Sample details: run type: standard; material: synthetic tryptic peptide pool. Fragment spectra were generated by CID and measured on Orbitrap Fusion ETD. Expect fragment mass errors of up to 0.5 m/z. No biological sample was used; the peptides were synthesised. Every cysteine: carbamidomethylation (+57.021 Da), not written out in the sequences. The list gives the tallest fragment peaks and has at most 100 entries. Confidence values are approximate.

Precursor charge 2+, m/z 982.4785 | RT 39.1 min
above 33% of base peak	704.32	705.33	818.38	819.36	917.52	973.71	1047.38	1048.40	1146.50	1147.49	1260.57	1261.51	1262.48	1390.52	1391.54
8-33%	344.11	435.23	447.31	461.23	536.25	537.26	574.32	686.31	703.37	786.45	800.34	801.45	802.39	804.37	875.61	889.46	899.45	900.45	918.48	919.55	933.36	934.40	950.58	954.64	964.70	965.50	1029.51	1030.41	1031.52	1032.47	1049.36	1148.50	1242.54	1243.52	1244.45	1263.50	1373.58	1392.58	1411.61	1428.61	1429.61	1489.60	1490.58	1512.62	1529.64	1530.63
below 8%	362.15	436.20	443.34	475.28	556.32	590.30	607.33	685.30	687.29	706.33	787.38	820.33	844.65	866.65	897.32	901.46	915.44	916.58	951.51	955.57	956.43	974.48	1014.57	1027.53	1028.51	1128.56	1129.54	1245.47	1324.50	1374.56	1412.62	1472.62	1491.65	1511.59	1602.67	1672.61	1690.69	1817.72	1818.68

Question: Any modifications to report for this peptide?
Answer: No modification to report.

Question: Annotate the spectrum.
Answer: y(3) at 435.23, y(4) at 536.25, y(5) at 607.33, y(6) at 704.32, y(8) at 933.36, y(9) at 1047.38, y(10) at 1146.50, y(11) at 1261.51, y(12) at 1390.52, y(13) at 1489.60, y(14) at 1602.67, y(15)^2 at 875.61, b(3) at 362.15, b(4) at 475.28, b(5) at 574.32, b(6) at 703.37, b(8) at 917.52, b(9) at 1031.52, b(11) at 1260.57, b(13) at 1428.61, b(14) at 1529.64, b(16) at 1817.72, y(5)-NH3 at 590.30, y(8)-H2O at 915.44, y(9)-NH3 at 1030.41, y(12)-NH3 at 1373.58, y(13)-NH3 at 1472.62, b(3)-H2O at 344.11, b(5)-H2O at 556.32, b(6)-H2O at 685.30, b(8)-H2O at 899.45, b(9)-NH3 at 1014.57, b(11)-H2O at 1242.54, b(13)-NH3 at 1411.61, b(14)-H2O at 1511.59, b(14)-NH3 at 1512.62, a(4) at 447.31, a(8) at 889.46, y(6)-H2O or b(6)-NH3 at 686.31, b(7)-H2O or y(7)-H2O at 800.34, y(7) or b(7) at 818.38, b(11)-NH3 or y(11)-H2O at 1243.52, prec-H2O^2 at 973.71, y(3) isotope at 436.20, y(4) isotope at 537.26, y(6) isotope at 705.33, b(8)-H2O isotope at 900.45, b(8) isotope at 918.48, y(8) isotope at 934.40, b(9) isotope at 1032.47, y(9) isotope at 1048.40, y(10) isotope at 1147.49, y(11) isotope at 1262.48, y(12)-NH3 isotope at 1374.56, y(12) isotope at 1391.54, b(13)-NH3 isotope at 1412.62, b(13) isotope at 1429.61, y(13) isotope at 1490.58, b(14) isotope at 1530.63

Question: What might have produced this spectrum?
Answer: ITFIVEDVNDNPATCQK
Probability correct: 99%

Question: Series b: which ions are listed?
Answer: b3, b4, b5, b6, b8, b9, b11, b13, b14 and b16.

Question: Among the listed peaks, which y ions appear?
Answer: y3, y4, y5, y6, y8, y9, y10, y11, y12, y13, y14 and y15.